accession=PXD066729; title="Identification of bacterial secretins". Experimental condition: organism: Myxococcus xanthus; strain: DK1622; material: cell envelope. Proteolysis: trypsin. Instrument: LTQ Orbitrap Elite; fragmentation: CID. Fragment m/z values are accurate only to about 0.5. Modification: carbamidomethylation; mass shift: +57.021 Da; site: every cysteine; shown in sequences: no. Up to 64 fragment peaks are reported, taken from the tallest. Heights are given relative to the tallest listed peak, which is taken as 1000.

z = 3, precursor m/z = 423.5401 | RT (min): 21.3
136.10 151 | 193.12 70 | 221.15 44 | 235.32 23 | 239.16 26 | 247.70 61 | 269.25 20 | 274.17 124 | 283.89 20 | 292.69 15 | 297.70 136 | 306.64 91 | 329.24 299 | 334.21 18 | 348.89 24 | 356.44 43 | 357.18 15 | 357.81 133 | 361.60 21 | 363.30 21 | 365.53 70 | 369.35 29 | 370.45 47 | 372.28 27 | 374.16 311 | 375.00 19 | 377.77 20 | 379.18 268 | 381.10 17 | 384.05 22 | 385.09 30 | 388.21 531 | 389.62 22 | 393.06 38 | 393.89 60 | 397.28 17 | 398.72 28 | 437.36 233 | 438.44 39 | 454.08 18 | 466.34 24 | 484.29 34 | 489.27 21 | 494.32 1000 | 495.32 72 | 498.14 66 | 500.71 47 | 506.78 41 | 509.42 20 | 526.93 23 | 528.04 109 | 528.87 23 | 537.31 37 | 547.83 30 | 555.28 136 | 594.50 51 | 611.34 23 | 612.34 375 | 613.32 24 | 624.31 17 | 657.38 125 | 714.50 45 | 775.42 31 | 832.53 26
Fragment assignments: 494.32: y4 | 388.21: b8++ | 612.34: b7 | 329.24: y5++ | 379.18: b4-H2O or b8-H2O++ | 437.36: y3 | 136.10: imm(Y) | 555.28: b6 | 297.70: b7-H2O++ | 357.81: y6++ | 657.38: y5 | 274.17: y2 | 306.64: b7++ | 495.32: y4 13C | 247.70: y4++ | 714.50: y6 | 221.15: b2-H2O | 438.44: y3 13C | 537.31: b6-H2O | 484.29: b5 | 775.42: b8 | 547.83: b11++ | 239.16: b2 | 832.53: b9 | 613.32: b7 13C | 466.34: b5-H2O
Peptide matches: {"THSASAGYGYVR": "99%"}
Molecular formula: C55H81N17O18 | Matched intensity: 73% | Residues whose order the peaks leave open: T1-H2, S3-S5